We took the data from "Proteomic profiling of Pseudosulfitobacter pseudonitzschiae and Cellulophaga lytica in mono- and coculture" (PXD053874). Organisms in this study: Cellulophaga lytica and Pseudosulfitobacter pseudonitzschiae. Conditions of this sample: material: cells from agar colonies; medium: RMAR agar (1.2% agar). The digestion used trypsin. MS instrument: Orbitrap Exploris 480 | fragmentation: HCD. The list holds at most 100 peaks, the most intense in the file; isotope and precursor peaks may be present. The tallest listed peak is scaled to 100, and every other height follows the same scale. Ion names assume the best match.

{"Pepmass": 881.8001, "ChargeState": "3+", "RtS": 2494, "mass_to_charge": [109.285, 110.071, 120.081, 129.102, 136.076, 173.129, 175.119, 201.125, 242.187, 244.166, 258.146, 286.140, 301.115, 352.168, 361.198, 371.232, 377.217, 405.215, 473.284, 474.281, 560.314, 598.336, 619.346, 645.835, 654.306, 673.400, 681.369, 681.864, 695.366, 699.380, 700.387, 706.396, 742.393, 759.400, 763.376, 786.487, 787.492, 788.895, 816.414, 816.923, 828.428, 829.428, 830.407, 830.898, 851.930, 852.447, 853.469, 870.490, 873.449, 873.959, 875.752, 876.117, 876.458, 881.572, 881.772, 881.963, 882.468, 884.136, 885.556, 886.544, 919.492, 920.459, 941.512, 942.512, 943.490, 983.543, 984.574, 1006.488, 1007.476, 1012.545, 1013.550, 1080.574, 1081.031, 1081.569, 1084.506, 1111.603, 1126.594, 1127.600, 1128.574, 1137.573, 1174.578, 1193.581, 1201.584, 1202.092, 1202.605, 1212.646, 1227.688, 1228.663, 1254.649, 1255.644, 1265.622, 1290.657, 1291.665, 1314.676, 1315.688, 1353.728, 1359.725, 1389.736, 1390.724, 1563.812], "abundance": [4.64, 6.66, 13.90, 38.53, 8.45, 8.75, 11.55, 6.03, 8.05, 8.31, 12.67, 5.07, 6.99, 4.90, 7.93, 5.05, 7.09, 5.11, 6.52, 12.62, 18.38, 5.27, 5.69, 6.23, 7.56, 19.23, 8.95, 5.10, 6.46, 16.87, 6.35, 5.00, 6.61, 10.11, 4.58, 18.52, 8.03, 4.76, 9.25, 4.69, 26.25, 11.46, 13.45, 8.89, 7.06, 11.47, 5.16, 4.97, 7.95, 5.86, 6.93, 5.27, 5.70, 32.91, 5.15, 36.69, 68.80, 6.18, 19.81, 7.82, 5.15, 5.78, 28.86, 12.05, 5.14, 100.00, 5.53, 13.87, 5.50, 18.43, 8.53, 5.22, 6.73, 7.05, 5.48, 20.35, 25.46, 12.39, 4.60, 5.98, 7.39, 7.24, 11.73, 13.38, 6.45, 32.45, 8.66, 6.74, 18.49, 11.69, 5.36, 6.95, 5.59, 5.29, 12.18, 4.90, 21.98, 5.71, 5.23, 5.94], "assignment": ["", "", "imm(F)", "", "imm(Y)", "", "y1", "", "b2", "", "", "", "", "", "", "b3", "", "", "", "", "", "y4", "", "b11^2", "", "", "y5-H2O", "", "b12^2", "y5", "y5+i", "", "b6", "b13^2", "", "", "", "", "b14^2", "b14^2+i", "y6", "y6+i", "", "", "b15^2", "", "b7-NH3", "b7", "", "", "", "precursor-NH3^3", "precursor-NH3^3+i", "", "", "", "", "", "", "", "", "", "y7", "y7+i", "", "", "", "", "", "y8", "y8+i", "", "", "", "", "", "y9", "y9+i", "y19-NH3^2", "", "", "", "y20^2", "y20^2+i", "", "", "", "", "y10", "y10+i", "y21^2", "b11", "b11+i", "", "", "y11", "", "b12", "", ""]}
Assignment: LKELEEKEGYAVQNALETYFLR
Probability: 0.99
Modifications: none
Monoisotopic mass: 2642.3592 Da
Error: +7.3 ppm
Share of listed intensity explained: 33%
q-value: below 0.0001
From protein: Lipoprotein (Celly_0023, F0RFB6)
Position in protein: 58-79
Measured neutral mass: 2642.378 Da